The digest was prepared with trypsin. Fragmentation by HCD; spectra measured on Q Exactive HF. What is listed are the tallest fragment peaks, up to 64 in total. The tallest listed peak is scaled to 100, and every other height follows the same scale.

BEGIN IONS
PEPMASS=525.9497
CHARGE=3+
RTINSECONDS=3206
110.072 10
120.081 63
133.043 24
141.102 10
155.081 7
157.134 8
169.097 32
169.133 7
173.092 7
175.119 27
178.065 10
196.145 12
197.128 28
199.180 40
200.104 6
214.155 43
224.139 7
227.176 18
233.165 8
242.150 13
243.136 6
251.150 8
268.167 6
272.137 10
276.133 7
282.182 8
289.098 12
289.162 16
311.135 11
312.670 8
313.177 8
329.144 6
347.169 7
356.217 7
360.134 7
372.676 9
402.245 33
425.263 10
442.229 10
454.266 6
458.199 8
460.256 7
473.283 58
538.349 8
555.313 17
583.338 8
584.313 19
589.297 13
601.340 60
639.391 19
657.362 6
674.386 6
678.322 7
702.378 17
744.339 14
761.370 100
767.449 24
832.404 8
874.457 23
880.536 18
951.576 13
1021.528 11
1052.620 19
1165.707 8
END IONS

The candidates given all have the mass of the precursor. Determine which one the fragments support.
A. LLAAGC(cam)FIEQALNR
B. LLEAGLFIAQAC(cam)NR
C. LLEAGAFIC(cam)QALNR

C = LLEAGAFIC(cam)QALNR. Count of matched b and y ions: 6 for A, 5 for B and 12 for C.

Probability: 0.99
Fragment ions:
175.12: y1
289.16: y2
402.25: y3
473.28: y4
601.34: y5
761.37: y6
874.46: y7
1021.53: y8
227.18: b2
356.22: b3
555.31: b6
702.38: b7
272.14: y2-17
584.31: y5-17
744.34: y6-17
372.68: y6-17(2+)
199.18: a2
674.39: a7
200.10: int QA
276.13: int GAF
289.10: int C(cam)Q
329.14: int EAGA
347.17: int AGAF
360.13: int C(cam)QA
120.08: immonium F
133.04: immonium C(cam)
Likely interfering peptide: QLPALTALQTLHLR (3+, m/z 525.65): b2 242.15, y3 425.26, y4 538.35, y5 639.39, y6 767.45, y7 880.54, y8 951.58, y9 1052.62, y10 1165.71